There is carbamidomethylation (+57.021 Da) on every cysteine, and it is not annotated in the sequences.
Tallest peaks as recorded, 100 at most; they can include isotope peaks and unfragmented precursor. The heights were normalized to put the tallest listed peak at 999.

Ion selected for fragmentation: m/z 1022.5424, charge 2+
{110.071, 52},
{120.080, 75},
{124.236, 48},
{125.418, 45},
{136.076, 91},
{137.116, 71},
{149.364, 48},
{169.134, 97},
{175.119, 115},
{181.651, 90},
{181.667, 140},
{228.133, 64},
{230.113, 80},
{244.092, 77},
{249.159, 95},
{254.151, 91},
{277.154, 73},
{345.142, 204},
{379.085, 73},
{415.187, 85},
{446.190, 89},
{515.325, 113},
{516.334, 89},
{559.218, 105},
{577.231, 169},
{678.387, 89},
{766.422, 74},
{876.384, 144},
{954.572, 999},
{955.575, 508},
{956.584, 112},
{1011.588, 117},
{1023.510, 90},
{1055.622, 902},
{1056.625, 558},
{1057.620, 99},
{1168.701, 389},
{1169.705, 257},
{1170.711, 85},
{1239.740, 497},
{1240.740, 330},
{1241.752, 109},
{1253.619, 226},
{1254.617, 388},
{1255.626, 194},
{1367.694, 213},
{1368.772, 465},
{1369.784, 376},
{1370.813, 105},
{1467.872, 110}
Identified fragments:
y1 +R 175.119
y4 +INI 515.325
y8 954.572
y9 +T 1055.622
y10 +I 1168.701
y11 +A 1239.740
y12 +E 1368.772
y13 +V 1467.872
b5 577.231
b8 +VEA 876.384
b5-H2O 559.218
internal-IN 228.133
internal-TQ 230.113
internal-QD 244.092
internal-TQD 345.142
internal-TTQD 446.190
y8 13C 955.575
y8 13C2 956.584
y9 13C 1056.625
y9 13C2 1057.620
y10 13C 1169.705
y10 13C2 1170.711
y11 13C 1240.740
y11 13C2 1241.752
y12 13C 1369.784
Top hit: MTTQDVEAITPQTLINIR
Confidence: fairly confident
Close rivals: n/a
PTMs: none | Intensity explained: 72% | Backbone bonds with an ion: 8 of 17 | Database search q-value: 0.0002 | Protein: DNA-directed RNA polymerase subunit beta (rpoB, P9WGY9) | Protein positions: 404-421 | Organism: Mycobacterium tuberculosis | Observed mass: 2043.070 Da | Residues whose order the peaks leave open: M1-D5, P11-L14, I15-I17

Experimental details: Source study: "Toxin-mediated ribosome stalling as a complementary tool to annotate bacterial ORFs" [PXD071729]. The sample derives from Mycobacterium tuberculosis H37Rv. The digest was prepared with trypsin. Spectrometer: Orbitrap Eclipse.